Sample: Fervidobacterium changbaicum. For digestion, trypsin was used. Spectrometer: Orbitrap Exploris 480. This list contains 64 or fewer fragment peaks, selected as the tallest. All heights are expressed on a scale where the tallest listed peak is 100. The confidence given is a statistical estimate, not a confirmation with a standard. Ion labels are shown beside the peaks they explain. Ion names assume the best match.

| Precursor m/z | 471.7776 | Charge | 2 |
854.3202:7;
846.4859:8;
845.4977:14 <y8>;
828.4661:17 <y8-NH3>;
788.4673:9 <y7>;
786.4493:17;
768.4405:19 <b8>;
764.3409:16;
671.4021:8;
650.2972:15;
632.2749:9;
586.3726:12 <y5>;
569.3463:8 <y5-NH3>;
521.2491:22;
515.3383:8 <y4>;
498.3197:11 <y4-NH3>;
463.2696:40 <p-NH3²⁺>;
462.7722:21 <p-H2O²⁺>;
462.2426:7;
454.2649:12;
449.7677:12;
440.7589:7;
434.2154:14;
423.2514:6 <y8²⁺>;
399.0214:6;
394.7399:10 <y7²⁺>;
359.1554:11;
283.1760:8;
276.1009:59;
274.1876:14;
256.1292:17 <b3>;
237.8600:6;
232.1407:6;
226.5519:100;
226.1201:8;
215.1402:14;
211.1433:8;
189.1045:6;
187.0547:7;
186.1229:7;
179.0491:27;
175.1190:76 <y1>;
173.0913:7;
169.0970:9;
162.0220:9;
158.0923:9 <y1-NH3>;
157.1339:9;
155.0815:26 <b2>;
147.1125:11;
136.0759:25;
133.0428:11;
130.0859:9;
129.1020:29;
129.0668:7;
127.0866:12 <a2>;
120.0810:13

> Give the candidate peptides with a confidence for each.
- PGTTAAIRR	0.99

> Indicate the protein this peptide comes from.
DUF3798 domain-containing protein (CBS1_05965, A0ABX5QSL4), residues 92 to 100.

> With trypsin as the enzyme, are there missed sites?
1 left uncut: after R8.